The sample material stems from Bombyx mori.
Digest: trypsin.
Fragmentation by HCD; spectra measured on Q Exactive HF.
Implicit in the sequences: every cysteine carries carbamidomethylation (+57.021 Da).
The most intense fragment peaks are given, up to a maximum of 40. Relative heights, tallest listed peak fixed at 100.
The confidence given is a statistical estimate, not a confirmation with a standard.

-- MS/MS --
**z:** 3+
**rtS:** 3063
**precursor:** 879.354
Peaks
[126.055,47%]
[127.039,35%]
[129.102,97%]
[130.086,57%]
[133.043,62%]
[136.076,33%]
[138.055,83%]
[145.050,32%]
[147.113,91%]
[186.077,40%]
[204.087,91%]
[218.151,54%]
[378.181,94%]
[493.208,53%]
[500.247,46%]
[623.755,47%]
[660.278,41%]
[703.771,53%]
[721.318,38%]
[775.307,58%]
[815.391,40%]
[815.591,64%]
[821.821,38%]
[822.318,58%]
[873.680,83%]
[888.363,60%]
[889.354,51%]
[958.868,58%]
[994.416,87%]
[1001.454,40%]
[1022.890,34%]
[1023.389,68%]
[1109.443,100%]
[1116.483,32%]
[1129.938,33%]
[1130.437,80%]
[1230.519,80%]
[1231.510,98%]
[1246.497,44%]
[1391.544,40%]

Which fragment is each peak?
- y1, 147.113
- y2, 218.151
- y3, 378.181
- y4, 493.208
- y6, 721.318
- y9, 994.416
- y10, 1109.443
- y11, 1246.497
- y11++, 623.755
- y12++, 703.771
- b4, 500.247
- b5, 660.278
- b7, 888.363
- b8, 1001.454
- b10, 1230.519
- b13++, 821.821
- b17++, 1022.890
- b19++, 1129.938
- y1-H2O, 129.102
- y1-NH3, 130.086
- p-NH3+++, 873.680
- immonium C(cam), 133.043
- b13++ isotope, 822.318
- b17++ isotope, 1023.389
- b19++ isotope, 1130.437

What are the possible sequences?
RDEVCNNINDCHDGTDEVDCAK (confidence 0.99)